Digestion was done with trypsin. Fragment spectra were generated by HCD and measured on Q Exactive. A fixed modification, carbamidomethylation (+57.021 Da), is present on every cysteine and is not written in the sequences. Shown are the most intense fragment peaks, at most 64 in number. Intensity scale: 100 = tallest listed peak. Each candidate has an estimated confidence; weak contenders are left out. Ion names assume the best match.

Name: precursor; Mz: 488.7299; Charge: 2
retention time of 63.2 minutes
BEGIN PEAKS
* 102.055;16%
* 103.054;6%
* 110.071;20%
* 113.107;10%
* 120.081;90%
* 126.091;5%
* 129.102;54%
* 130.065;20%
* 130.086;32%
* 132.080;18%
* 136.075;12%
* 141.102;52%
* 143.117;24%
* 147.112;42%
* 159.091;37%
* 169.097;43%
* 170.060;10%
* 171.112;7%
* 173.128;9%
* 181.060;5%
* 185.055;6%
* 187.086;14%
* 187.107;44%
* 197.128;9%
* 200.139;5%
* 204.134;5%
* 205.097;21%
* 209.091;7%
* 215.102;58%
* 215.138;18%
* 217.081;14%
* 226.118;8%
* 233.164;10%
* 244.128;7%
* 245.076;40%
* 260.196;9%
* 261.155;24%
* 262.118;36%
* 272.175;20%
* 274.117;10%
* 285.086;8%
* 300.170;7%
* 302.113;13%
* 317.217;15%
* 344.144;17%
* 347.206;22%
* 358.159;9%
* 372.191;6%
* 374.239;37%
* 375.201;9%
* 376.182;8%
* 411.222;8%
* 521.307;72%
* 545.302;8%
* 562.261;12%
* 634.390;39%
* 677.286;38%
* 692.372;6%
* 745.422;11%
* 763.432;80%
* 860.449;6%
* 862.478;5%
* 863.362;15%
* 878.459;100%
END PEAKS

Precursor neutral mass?
The m/z less the proton mass (1.00728), all multiplied by 2, is 975.445 Da.

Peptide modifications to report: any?
None to report.

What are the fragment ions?
147.11 is y(1)+, 261.16 is y(2)+, 376.18 is y(3)+, 562.26 is y(4)+, 677.29 is y(5)+, 863.36 is y(6)+, 300.17 is b(2)+, 129.10 is y(1)-H2O+, 130.09 is y(1)-NH3+, 244.13 is y(2)-NH3+, 272.18 is a(2)+, 159.09 is Imm-W

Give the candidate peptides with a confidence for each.
LWDWDNK, very strong
Likely interfering peptide: VDEIFGGIK [z=2] - 215.10 is b(2)+, 260.20 is y(2)+, 317.22 is y(3)+, 344.14 is b(3)+, 374.24 is y(4)+, 521.31 is y(5)+, 634.39 is y(6)+, 763.43 is y(7)+, 878.46 is y(8)+